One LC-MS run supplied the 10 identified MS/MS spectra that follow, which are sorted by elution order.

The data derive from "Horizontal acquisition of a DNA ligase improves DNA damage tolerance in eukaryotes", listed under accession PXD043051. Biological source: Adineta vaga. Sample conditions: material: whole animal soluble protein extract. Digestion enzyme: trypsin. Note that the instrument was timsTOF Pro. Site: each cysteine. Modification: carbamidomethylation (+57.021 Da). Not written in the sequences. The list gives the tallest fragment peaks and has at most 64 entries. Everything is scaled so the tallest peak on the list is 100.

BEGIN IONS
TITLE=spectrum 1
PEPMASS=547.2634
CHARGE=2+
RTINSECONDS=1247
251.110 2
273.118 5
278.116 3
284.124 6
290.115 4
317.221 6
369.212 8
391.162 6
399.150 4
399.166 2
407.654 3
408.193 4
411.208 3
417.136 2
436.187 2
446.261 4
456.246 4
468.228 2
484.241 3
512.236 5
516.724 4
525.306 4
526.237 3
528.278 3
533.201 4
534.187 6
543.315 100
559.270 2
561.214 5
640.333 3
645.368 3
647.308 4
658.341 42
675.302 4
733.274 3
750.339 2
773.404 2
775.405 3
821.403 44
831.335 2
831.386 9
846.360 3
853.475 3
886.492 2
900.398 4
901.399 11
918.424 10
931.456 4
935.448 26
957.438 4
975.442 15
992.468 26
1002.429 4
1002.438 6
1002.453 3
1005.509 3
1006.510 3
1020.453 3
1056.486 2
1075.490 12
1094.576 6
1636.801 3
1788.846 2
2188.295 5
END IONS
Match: SANYDPEGIK (prob. 99%)
Calculated monoisotopic mass: 1092.5088 Da; Observed mass: 1092.512 Da; Order not fixed by the main ion series: S1-A2, G8-K10
Assignments:
273.118 b3
278.116 NY internal
284.124 PEG internal
317.221 y3
399.150 DPEG internal
411.208 y7^2
436.187 b4
446.261 y4
468.228 y8^2
525.306 y5-H2O
533.201 b5-H2O
534.187 b5-NH3
543.315 y5
640.333 y6-H2O
658.341 y6
821.403 y7
918.424 y8-NH3
935.448 y8

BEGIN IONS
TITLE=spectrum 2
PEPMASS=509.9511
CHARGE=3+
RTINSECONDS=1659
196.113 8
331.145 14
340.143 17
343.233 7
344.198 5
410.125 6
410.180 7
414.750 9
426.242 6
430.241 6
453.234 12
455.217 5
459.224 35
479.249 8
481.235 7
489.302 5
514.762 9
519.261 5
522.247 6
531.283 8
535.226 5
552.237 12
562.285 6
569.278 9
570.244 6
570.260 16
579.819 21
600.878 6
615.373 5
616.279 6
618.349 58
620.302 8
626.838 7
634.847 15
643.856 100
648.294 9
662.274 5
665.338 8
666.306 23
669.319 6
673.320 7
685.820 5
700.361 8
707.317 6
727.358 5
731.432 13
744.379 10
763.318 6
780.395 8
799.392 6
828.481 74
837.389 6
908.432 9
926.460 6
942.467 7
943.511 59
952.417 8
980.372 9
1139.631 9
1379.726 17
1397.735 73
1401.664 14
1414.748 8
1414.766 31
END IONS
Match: LQGASKDPIEQTIK (prob. 99%)
Calculated monoisotopic mass: 1526.8304 Da; Observed mass: 1526.831 Da; Order not fixed by the main ion series: G3-A4, S5-K6, Q11-K14
Assignments:
343.233 y3-H2O
414.750 y7^2
455.217 DPIE internal
489.302 y4
579.819 y10^2
618.349 y5
634.847 y12-H2O^2
643.856 y12^2
700.361 b7
731.432 y6
780.395 b8-NH3
828.481 y7
943.511 y8
1397.735 y13-NH3
1414.748 y13

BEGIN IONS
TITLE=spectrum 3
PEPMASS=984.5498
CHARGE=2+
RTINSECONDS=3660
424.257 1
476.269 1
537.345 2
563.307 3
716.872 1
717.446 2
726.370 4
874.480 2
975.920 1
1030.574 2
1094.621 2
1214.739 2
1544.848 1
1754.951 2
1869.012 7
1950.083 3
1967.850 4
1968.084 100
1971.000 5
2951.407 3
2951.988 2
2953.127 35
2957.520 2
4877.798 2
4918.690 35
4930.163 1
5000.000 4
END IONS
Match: VPQVLAHEGVLVYSSELK (prob. 90%)
Calculated monoisotopic mass: 1967.0728 Da; Observed mass: 1967.085 Da; Order not fixed by the main ion series: P2-V4, A6-E8, G9-V10, L11-V12, S15-K18
Assignments:
424.257 b4
476.269 y4
537.345 b5
563.307 y5
726.370 y6
874.480 b8
1030.574 b10
1094.621 y10
1544.848 y14
1754.951 y16-NH3
1869.012 y17
1968.084 precursor

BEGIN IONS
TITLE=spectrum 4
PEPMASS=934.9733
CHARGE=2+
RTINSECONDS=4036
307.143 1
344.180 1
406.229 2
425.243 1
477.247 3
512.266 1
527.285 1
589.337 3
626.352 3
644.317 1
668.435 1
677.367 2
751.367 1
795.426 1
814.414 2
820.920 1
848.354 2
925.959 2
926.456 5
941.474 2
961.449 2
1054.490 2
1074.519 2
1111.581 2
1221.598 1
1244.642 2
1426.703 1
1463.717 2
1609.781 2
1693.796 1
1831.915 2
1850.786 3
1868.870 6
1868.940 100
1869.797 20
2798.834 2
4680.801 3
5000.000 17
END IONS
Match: RFADENDLLFLETSAK (prob. 90%)
Calculated monoisotopic mass: 1867.9316 Da; Observed mass: 1867.932 Da; Order not fixed by the main ion series: R1-D7, L11-E12, T13-K16
Assignments:
406.229 y4
795.426 y7
848.354 b7
926.456 precursor-NH3^2
1074.519 b9
1221.598 b10
1463.717 b12
1868.940 precursor

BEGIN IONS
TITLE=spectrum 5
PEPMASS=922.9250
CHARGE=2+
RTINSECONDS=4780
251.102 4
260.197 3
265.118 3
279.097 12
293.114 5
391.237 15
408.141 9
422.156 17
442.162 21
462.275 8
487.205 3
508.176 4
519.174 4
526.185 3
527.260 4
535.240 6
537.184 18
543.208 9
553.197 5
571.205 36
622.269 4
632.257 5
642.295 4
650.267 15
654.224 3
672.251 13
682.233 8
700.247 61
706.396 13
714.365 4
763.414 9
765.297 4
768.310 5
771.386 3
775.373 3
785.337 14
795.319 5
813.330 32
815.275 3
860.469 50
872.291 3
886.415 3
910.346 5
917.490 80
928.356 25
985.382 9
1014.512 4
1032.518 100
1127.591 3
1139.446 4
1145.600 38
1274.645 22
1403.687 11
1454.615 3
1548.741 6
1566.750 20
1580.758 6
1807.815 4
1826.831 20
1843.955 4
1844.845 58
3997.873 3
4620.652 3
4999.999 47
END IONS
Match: YDYEEIDGPGPFAMLK (prob. 99%)
Calculated monoisotopic mass: 1843.8339 Da; Observed mass: 1843.835 Da; Order not fixed by the main ion series: Y1-D2, P11-F12, L15-K16
Assignments:
251.102 a2
260.197 y2
265.118 YE-CO internal
279.097 b2
293.114 YE internal
391.237 y3
408.141 DYE internal
422.156 YEE internal
442.162 b3
462.275 y4
487.205 EEID internal
535.240 YEEI internal
537.184 DYEE internal
543.208 a4
553.197 b4-H2O
571.205 b4
672.251 a5
682.233 b5-H2O
700.247 b5
706.396 y6
763.414 y7
775.373 y14-NH3^2
785.337 a6
795.319 b6-H2O
813.330 b6
860.469 y8
910.346 b7-H2O
917.490 y9
928.356 b7
985.382 b8
1014.512 y10-H2O
1032.518 y10
1127.591 y11-H2O
1139.446 b10
1145.600 y11
1274.645 y12
1403.687 y13
1454.615 b13
1548.741 y14-H2O
1566.750 y14
1844.845 precursor

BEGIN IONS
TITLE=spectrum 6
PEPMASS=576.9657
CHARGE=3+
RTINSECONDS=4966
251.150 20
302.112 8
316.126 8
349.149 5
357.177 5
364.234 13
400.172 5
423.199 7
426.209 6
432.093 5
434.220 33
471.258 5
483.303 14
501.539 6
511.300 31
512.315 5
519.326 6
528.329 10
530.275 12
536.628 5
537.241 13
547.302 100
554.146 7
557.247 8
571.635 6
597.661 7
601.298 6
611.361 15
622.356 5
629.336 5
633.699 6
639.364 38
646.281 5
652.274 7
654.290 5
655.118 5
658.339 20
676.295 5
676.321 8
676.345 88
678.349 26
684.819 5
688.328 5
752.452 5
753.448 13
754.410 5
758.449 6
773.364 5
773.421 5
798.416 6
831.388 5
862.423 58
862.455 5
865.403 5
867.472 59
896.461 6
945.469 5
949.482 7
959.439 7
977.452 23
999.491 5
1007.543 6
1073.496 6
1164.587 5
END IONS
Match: LHLFQLDWELMQR (prob. 99%)
Calculated monoisotopic mass: 1727.8817 Da; Observed mass: 1727.875 Da; Order not fixed by the main ion series: L1-H2, M11-R13
Assignments:
251.150 b2
302.112 DW internal
316.126 WE internal
357.177 QLD internal
364.234 b3
423.199 y6-NH3^2
434.220 y3
511.300 b4
530.275 y4-NH3
547.302 y4
639.364 b5
658.339 y5-H2O
676.345 y5
752.452 b6
862.423 y6
867.472 b7
959.439 y7-H2O
977.452 y7
1164.587 b9-H2O

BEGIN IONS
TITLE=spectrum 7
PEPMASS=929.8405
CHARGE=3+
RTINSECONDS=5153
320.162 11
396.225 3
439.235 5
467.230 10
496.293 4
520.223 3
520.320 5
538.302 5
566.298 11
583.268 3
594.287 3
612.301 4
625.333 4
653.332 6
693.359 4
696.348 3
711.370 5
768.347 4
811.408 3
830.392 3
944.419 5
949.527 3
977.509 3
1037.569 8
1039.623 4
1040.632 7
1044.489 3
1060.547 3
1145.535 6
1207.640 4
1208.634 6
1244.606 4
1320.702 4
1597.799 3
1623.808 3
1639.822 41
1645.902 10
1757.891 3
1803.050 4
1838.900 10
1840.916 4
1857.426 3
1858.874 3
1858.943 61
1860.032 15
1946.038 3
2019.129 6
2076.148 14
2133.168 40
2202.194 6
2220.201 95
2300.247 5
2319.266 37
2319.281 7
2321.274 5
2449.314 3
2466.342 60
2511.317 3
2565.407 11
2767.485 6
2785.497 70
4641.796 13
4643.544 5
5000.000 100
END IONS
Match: GYTFVSGGTDTHLALLDLRPLGLDGAK (prob. 90%)
Calculated monoisotopic mass: 2786.4603 Da; Observed mass: 2786.500 Da; Order not fixed by the main ion series: G1-T3, T9-D10, T11-D17, L18-K27
Assignments:
520.320 y10^2
1039.623 y10
1803.050 y17
2019.129 y19
2076.148 y20
2133.168 y21
2202.194 y22-H2O
2220.201 y22
2319.266 y23
2449.314 y24-NH3
2466.342 y24

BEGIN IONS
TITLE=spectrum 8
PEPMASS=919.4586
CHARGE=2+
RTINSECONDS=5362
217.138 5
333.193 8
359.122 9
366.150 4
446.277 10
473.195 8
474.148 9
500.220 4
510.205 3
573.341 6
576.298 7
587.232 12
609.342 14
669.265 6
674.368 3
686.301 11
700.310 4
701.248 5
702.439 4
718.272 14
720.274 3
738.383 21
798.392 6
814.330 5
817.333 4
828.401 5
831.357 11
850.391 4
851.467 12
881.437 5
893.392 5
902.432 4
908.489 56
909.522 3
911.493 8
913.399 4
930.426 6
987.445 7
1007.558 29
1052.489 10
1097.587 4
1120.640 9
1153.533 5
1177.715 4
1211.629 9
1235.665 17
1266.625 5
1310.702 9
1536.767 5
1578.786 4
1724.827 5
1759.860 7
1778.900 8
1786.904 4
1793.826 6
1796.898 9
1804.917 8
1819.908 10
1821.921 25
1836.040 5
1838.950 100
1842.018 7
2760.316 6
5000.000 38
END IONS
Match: LMNDEDLVGIEYLWK (prob. 99%)
Calculated monoisotopic mass: 1836.8968 Da; Observed mass: 1836.903 Da; Order not fixed by the main ion series: M2-E5, W14-K15
Assignments:
217.138 a2
333.193 y2
359.122 NDE internal
446.277 y3
474.148 NDED internal
609.342 y4
701.248 b6-NH3
718.272 b6
738.383 y5
814.330 b7-NH3
831.357 b7
851.467 y6
902.432 a8
908.489 y7
913.399 b8-NH3
930.426 b8
987.445 b9
1007.558 y8
1120.640 y9
1235.665 y10
1724.827 y14
Further peaks fit a co-eluting peptide: MFSYVNDEFYGLLIK, 2+, precursor 919.96. Ions: b3 366.150, y9 1097.587, y10 1211.629, y11 1310.702

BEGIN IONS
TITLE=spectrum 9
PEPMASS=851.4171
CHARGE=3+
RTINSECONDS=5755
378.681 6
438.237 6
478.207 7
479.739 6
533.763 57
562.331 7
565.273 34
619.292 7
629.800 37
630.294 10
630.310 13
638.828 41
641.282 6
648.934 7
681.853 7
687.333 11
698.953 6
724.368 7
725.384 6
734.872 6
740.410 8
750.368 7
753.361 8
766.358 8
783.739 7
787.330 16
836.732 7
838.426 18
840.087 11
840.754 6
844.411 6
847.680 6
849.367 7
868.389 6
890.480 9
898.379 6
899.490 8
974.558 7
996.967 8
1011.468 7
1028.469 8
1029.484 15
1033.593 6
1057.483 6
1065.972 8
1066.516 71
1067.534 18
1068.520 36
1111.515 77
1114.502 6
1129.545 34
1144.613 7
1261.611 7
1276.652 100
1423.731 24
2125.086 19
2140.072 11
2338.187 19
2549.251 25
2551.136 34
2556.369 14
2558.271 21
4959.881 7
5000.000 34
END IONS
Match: GPNNEQFGAITFPLPMNYLICR (prob. 90%)
Calculated monoisotopic mass: 2551.2352 Da; Observed mass: 2551.229 Da; Order not fixed by the main ion series: G1-F7, G8-I10, P13-L14, P15-M16, Y18-R22
Assignments:
533.763 y8^2
619.292 PMNYL internal
630.310 y10-NH3^2
638.828 y10^2
724.368 y5
787.330 b7
838.426 y6
898.379 b9-NH3
1011.468 b10-NH3
1028.469 b10
1066.516 y8
1111.515 b11-H2O
1129.545 b11
1276.652 y10
1423.731 y11

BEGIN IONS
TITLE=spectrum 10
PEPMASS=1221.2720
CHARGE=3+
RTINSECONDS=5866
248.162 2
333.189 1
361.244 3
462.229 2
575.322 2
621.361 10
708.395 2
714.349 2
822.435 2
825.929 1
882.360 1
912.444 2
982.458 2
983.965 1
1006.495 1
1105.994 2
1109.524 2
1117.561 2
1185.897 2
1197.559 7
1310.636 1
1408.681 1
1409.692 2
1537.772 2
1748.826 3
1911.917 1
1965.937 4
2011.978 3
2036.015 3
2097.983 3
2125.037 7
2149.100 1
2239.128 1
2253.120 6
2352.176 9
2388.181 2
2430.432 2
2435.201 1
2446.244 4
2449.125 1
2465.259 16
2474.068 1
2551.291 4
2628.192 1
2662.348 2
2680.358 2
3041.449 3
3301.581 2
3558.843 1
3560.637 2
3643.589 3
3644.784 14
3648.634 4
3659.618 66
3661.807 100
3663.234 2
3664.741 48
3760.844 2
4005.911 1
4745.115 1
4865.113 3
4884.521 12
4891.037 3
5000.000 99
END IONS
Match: IIDLEKAEDEIEDIQQEIQVLSQCNSPYITK (prob. 90%)
Calculated monoisotopic mass: 3660.8080 Da; Observed mass: 3660.794 Da; Order not fixed by the main ion series: I1-D13, Q15-E17, S22-Q23, P27-Y28, T30-K31
Assignments:
248.162 y2
361.244 y3
621.361 y5
708.395 y6
822.435 y7
825.929 y14^2
982.458 y8
1006.495 b17^2
1197.559 y10
1310.636 y11
1409.692 y12
1537.772 y13
2011.978 b17
2036.015 y17
2125.037 b18
2149.100 y18
2253.120 b19
2352.176 b20
2465.259 b21
2662.348 b23-H2O
2680.358 b23
3041.449 b26
3301.581 b28
3661.807 precursor